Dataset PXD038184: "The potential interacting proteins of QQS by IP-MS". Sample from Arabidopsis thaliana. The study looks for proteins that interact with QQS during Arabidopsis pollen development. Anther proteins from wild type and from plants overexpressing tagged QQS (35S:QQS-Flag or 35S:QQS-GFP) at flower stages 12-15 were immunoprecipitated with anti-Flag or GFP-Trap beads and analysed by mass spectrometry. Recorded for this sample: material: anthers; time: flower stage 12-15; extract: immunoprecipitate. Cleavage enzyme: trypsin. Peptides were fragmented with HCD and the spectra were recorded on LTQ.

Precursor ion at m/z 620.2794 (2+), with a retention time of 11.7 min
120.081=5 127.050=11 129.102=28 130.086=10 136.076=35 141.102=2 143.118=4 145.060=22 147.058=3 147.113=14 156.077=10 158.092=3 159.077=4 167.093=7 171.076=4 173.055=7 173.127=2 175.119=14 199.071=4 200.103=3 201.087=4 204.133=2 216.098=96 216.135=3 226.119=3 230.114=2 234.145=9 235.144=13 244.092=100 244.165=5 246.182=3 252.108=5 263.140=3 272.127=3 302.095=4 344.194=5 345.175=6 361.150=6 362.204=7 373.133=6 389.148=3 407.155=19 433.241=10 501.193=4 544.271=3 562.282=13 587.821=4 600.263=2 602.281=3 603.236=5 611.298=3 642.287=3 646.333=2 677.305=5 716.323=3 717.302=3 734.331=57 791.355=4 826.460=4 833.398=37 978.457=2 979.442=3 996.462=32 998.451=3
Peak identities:
mz,ion
147.113,y1 +K
234.145,y2 +S
362.204,y3 +Q
433.241,y4 +A
562.282,y5 +E
677.305,y6 +D
734.331,y7 +G
833.398,y8 +V
996.462,y9 +Y
173.055,b1 +(+57.02)-D
244.092,b2 +A
407.155,b3 +Y
129.102,y1-H2O
130.086,y1-NH3
216.135,y2-H2O
344.194,y3-H2O
345.175,y3-NH3
544.271,y5-H2O
716.323,y7-H2O
717.302,y7-NH3
978.457,y9-H2O
979.442,y9-NH3
389.148,b3-H2O
145.060,a1
216.098,a2
200.103,int. AQ
201.087,int. EA
235.144,int. YV-CO
263.140,int. YV
302.095,int. GDE
373.133,int. GDEA
136.076,Y immonium
Ranked matches:
1) (+57.02)-DAYVGDEAQSK, probability 65%
2) D(+57.02)AYVGDEAQSK, probability 25%
Same sequence; the site is what is uncertain.